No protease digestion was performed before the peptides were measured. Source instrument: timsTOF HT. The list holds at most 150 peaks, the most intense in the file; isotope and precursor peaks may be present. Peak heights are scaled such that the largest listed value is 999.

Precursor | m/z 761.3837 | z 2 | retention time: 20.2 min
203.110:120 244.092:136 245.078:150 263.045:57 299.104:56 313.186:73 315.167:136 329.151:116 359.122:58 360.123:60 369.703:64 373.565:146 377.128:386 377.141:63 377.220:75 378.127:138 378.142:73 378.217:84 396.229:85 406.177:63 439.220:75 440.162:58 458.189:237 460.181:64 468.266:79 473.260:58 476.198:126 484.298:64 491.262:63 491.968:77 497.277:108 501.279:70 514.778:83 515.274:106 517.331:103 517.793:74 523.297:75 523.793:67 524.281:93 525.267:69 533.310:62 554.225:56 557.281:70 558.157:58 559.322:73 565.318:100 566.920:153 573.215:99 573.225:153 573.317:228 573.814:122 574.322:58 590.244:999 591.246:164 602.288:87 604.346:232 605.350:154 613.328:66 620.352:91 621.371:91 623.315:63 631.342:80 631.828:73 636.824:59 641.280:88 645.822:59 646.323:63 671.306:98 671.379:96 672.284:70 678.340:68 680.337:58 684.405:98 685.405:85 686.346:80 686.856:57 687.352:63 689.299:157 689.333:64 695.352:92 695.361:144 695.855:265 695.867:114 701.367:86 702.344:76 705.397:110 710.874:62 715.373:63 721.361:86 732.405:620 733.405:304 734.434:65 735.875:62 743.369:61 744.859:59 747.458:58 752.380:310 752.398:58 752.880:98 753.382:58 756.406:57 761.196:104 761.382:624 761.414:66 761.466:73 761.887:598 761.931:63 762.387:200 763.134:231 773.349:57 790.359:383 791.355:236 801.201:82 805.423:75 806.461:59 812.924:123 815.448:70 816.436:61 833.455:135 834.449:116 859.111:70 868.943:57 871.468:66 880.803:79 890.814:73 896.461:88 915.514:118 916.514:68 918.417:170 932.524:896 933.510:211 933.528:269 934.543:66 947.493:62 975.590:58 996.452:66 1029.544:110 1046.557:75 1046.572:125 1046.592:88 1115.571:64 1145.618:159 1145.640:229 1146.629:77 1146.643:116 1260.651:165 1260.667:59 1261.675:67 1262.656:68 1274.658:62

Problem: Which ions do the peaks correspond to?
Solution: {"244.09": "y2-H2O", "245.08": "y2-NH3", "313.19": "internal VNV", "315.17": "internal TVN", "359.12": "y3-H2O", "377.13": "y3", "377.22": "b3", "458.19": "y4-H2O", "473.26": "b4-H2O", "476.20": "y4", "491.26": "b4", "514.78": "b9-H2O(2+)", "515.27": "b9-NH3(2+)", "573.22": "y5-NH3", "573.32": "b10(2+)", "573.81": "b10(2+) iso1", "590.24": "y5", "591.25": "y5 iso1", "604.35": "b5", "605.35": "b5 iso1", "671.31": "y6-H2O", "672.28": "y6-NH3", "686.35": "b12-H2O(2+)", "689.30": "y6", "695.35": "b12(2+)", "702.34": "y12-NH3(2+)", "715.37": "b6-NH3", "732.41": "b6", "733.41": "b6 iso1", "752.38": "p-H2O(2+)", "752.88": "p-H2O(2+) iso1", "753.38": "p-H2O(2+) iso2", "761.38": "p(2+)", "761.89": "p(2+) iso1", "762.39": "p(2+) iso2", "790.36": "y7", "791.36": "y7 iso1", "815.45": "b7-H2O", "816.44": "b7-NH3", "833.46": "b7", "918.42": "y8", "932.52": "b8", "933.53": "b8 iso1", "1029.54": "b9-NH3", "1046.56": "b9", "1145.64": "b10", "1146.64": "b10 iso1", "1260.65": "b11"}

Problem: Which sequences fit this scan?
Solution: TFKNLQTVNVDEN 99%

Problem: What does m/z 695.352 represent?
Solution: The ion b12(2+) accounts for m/z 695.352: the first 12 residues (TFKNLQTVNVDE), charge 2+.

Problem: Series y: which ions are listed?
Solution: y3, y4, y5, y6, y7 and y8.

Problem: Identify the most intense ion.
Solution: The peak at m/z 590.244 is assigned to y5, which represents the last 5 residues (NVDEN), charge 1+.